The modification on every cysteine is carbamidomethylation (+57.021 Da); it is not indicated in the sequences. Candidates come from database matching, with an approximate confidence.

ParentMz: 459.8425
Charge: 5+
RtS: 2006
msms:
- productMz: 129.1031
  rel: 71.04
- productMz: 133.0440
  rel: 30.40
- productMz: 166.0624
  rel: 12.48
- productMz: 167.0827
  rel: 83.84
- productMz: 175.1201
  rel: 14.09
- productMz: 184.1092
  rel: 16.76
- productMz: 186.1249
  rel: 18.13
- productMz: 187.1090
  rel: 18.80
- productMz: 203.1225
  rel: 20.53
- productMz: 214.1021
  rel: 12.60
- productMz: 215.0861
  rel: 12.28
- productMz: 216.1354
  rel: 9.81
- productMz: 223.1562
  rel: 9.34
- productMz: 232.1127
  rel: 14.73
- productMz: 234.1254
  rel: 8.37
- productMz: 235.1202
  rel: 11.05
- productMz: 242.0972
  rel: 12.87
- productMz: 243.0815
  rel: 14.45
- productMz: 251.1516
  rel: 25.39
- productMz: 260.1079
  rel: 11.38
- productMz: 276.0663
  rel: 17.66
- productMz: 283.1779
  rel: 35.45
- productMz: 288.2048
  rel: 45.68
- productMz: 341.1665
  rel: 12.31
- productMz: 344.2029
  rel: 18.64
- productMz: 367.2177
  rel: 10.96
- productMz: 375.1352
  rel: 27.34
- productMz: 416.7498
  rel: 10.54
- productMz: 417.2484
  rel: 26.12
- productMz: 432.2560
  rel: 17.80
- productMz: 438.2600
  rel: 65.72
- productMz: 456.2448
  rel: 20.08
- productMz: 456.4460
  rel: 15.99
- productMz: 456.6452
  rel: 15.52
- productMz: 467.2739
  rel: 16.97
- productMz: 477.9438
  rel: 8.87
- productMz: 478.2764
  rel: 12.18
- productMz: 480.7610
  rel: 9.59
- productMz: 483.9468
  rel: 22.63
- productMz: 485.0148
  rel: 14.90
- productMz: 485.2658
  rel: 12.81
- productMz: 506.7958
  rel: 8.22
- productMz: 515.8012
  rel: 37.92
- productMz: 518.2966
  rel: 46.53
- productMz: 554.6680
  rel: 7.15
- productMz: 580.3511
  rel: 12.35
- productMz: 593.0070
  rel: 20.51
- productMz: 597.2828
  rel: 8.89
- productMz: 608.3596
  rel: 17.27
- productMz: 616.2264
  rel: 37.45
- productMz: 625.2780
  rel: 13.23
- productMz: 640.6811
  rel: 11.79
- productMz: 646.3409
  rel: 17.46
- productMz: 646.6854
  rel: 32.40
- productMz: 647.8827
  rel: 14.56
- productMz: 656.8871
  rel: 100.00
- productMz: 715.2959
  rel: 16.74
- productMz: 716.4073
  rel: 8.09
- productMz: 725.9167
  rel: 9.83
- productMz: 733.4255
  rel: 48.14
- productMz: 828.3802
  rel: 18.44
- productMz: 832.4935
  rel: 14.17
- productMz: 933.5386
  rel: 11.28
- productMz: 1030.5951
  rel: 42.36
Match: QMVCDVLHPGKPTVSKTEIR (confidence 0.99)
Calculated monoisotopic mass: 2294.1875 Da
Precursor mass error: -5.0 ppm
Intensity explained: 71%
Bonds covered: 15 of 19
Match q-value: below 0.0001
Protein's organism: Trichoplusia ni
Observed mass: 2294.176 Da
Peak annotations: y12++ 656.8871, y12+++ 438.2600, y6 733.4255, y4 518.2966, y2 288.2048, y9 1030.5951, y9++ 515.8012, b5-H2O 616.2264, internal PGK 283.1779, imm(C(cam)) 133.0440, internal VCD 375.1352, y3 417.2484, internal LH 251.1516, y13+++ 483.9468, y16+++ 593.0070, precursor-H2O^5 456.2448, internal VS 187.1090, y9+++ 344.2029, b7-H2O 828.3802, internal GK 186.1249, internal CD 276.0663, y11++ 608.3596, y8++ 467.2739, b6-H2O 715.2959, precursor-NH3^5 456.4460, precursor-NH3^5 isotope 456.6452, a2 232.1127, y12-H2O++ 647.8827, b2-NH3 243.0815, y7 832.4935, y1 175.1201, b2-H2O 242.0972, internal PGKPTV 580.3511, b3-H2O 341.1665, b2 260.1079, y8 933.5386, internal HP 235.1202, y6++ 367.2177, y7++ 416.7498, y5+++ 216.1354, internal LH-CO 223.1562, y9-H2O++ 506.7958, y15+++ 554.6680

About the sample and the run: Source organism: Trichoplusia ni. Recorded for this sample: strain: High Five cells; material: purified recombinant human UBR4/KCMF1/CALM1 complex with copurified insect proteins; extract: HisTrap affinity and size-exclusion purification. Enzymatic digestion was performed using trypsin. Mass spectrometer Orbitrap Exploris 480, fragmentation HCD.